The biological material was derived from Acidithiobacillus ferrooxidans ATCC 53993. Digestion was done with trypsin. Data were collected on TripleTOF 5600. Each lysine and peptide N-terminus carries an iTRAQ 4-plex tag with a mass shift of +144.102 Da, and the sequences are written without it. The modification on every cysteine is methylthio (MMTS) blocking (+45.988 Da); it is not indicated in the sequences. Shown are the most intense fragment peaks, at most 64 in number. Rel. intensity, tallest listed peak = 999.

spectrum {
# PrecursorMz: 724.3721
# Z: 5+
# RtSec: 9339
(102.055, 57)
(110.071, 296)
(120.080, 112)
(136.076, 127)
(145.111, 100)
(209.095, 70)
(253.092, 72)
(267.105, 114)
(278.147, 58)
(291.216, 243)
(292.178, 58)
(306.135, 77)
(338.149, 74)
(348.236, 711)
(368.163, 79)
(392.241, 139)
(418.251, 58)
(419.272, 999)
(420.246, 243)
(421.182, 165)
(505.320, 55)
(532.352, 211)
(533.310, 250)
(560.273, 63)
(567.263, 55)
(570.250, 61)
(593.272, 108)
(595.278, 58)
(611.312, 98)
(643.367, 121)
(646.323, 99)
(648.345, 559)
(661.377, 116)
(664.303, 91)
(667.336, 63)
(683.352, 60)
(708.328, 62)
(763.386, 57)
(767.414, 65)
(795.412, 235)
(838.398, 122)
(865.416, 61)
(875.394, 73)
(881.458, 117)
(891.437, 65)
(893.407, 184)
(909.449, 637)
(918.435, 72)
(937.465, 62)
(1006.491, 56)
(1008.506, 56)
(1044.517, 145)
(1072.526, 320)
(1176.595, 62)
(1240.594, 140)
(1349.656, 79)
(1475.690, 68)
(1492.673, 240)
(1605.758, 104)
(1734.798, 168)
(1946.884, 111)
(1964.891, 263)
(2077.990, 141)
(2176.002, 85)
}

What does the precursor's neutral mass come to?
3616.824 Da, from (m/z − 1.00728) × 5.

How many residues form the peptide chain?
Number of residues: 31.

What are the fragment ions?
ion	m/z
y1 +K	291.216
y2 +G	348.236
y3 +A	419.272
y4 +I	532.352
b1 +F	292.178
b4 +GAL	533.310
b5 +D	648.345
b6 +F	795.412
b7 +N	909.449
b8 +Y	1072.526
b10 +PA	1240.594
b12 +HD	1492.673
b13 +I	1605.758
b14 +E	1734.798
b15++ +T	918.435
b16 +E	1964.891
b17 +I	2077.990
b23+++	891.437
b12-NH3	1475.690
b16-H2O	1946.884
a3	392.241
a4	505.320
a6	767.414
a7	881.458
a8	1044.517
internal HD	253.092
internal HE	267.105
internal PAHD	421.182
immonium E	102.055
immonium H	110.071
immonium F	120.080
immonium Y	136.076

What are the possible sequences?
FGALDFNYPAHDIETEIVAHETGVSVEIAGK - 0.99